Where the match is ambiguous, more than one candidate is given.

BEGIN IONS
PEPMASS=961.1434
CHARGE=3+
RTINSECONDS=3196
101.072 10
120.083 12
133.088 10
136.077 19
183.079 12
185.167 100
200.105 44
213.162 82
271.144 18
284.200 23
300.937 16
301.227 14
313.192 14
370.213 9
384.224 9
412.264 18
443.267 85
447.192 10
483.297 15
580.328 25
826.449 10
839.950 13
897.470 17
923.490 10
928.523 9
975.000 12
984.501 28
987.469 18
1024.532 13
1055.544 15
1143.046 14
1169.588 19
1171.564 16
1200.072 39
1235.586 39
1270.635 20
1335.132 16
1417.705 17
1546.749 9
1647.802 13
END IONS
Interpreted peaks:
* 443.267 = y4
* 580.328 = y5 +H
* 897.470 = y8 +SMV
* 984.501 = y9 +S
* 1055.544 = y10 +A
* 1169.588 = y11 +N
* 1270.635 = y12 +T
* 1417.705 = y13 +F
* 1546.749 = y14 +E
* 1647.802 = y15 +T
* 987.469 = y17++ +YY
* 1143.046 = y20++ +PDV
* 1171.564 = y21++ +G
* 1200.072 = y22++ +G
* 1235.586 = y23++ +A
* 1335.132 = y25++ +AQ
* 213.162 = b2 +VI
* 284.200 = b3 +A
* 412.264 = b4 +Q
* 483.297 = b5 +A
* 185.167 = a2
* 200.105 = int(AQ)
* 271.144 = int(AQA)
* 313.192 = int(IAQ)
* 101.072 = imm Q
* 120.083 = imm F
* 136.077 = imm Y
Likeliest peptide: VIAQAGGPDVYYTEFTNASSMVHPQAK, secure
Chemical formula: C128H193N33O41S | Monoisotopic mass: 2880.3752 Da | Mass error: +11.5 ppm | Backbone bonds with an ion: 17 of 26 | Observed mass: 2880.408 Da | Stretches of unproven order: V1-I2, P8-V10, S20-V22, P24-K27

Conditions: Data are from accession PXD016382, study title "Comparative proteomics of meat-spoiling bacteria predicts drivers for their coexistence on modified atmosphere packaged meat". The sample: material: bacterial cells; medium: meat simulation medium; time: exponential growth phase. Protease for the digest: trypsin. Spectra were recorded on Q Exactive HF-X using HCD fragmentation.